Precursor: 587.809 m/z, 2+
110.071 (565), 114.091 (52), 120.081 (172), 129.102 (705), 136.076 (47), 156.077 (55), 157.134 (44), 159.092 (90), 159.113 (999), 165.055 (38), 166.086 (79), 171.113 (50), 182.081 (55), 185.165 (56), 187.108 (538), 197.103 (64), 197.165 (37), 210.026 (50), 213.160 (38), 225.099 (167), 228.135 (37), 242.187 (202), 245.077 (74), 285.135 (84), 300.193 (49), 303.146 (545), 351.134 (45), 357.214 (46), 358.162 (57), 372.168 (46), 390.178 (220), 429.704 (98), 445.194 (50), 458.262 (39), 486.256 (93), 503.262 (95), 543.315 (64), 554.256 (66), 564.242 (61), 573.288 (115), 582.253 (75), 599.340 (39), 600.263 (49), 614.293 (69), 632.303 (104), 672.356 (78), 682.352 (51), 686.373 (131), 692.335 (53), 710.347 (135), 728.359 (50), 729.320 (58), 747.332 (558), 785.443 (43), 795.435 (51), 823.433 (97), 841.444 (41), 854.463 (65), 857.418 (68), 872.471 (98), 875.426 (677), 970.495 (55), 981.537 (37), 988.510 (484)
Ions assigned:
- y1, 166.086
- y2, 303.146
- y3, 390.178
- y4, 503.262
- y5, 632.303
- y6, 747.332
- y7, 875.426
- y8, 988.510
- b2, 187.108
- b3, 300.193
- b5, 543.315
- b6, 672.356
- b7, 785.443
- b8, 872.471
- y2-18, 285.135
- y3-18, 372.168
- y5-18, 614.293
- y6-18, 729.320
- y7-18, 857.418
- y7-17^2, 429.704
- y8-18, 970.495
- b8-18, 854.463
- a2, 159.113
- internal-VL-28, 185.165
- internal-SH-28, 197.103
- internal-VL, 213.160
- internal-SH, 225.099
- internal-LK, 242.187
- internal-DE, 245.077
- internal-LKD, 357.214
- internal-DEL, 358.162
- internal-DELS, 445.194
- internal-LKDE, 486.256
- imm. H, 110.071
- imm. F, 120.081
Putative IDs:
  SVLKDELSHF (99%)
Modified residues: none; Theoretical neutral mass: 1173.6030 Da; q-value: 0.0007; Protein match: Alpha-2-macroglobulin RAP C-terminal domain-containing protein (5N226, G5EF26); Protein positions: 242-251; Protein's organism: Caenorhabditis elegans; Residues whose order the peaks leave open: S1-V2

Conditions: The sample was prepared from Caenorhabditis elegans. Sample details: strain: syp-4::ha(ie29); gfp::cosa-1(meIs8); genotype: HA-tagged SYP-4, GFP-tagged COSA-1; material: meiotic nuclei from germline; time: young adult (48 hours after L1); medium: peptone-enriched nematode growth medium with E. coli OP50; treatment: bait: anti-HA antibody (SYP-4::HA); extract: anti-HA immunoprecipitation, in-gel digestion. Protease used: chymotrypsin.